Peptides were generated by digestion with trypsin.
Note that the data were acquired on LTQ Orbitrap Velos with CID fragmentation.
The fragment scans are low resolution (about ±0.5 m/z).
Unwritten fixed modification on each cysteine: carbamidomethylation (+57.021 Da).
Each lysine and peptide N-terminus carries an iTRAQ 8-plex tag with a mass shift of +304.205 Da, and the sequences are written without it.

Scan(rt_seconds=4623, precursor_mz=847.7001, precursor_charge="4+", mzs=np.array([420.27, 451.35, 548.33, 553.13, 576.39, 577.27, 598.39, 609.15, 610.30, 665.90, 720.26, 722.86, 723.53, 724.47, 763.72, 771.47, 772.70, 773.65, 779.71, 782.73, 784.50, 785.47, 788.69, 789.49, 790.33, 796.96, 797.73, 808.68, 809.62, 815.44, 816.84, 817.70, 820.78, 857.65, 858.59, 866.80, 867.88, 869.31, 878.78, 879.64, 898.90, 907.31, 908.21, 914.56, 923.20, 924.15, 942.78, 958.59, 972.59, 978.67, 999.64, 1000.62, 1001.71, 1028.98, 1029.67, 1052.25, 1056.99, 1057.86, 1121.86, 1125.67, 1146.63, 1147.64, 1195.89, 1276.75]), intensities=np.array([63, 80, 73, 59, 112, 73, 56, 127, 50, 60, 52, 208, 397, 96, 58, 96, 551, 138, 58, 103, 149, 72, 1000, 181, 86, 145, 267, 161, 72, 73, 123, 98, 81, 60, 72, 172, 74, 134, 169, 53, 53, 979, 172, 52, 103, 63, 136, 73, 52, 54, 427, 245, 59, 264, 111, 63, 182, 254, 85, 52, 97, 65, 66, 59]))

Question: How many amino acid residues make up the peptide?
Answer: 22 amino acid residues.

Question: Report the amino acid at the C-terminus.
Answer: Lysine (K).

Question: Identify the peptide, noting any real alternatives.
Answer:
- DGVFLYFEDNAGVIVNNKGEM[Oxidation]K (90%)

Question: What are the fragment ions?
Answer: 420.27: b1, 451.35: y1, 548.33: a3, 576.39: b3, 598.39: y2, 609.15: y5++, 723.53: b4, 724.47: b4 iso1, 772.70: y8++, 784.50: y4, 785.47: y4 iso1, 788.69: b11++, 816.84: b12++, 857.65: b13-H2O++, 866.80: b13++, 878.78: y10++, 907.31: y11++, 923.20: b14++, 942.78: y12++, 972.59: b15++, 999.64: b6 or y13++, 1029.67: b16++, 1056.99: y14++, 1121.86: y15++, 1146.63: b7, 1147.64: b7 iso1, 1276.75: y17++

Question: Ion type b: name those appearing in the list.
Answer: b1, b3, b4, b7, b11, b12, b13, b14, b15 and b16.

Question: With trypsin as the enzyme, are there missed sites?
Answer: The peptide has 1, after K18.

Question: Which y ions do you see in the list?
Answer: y1, y2, y4, y5, y8, y10, y11, y12, y14, y15 and y17.

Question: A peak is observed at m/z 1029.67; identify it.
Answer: The ion observed at m/z 1029.67 is b16++. It represents the first 16 residues (DGVFLYFEDNAGVIVN), charge 2+.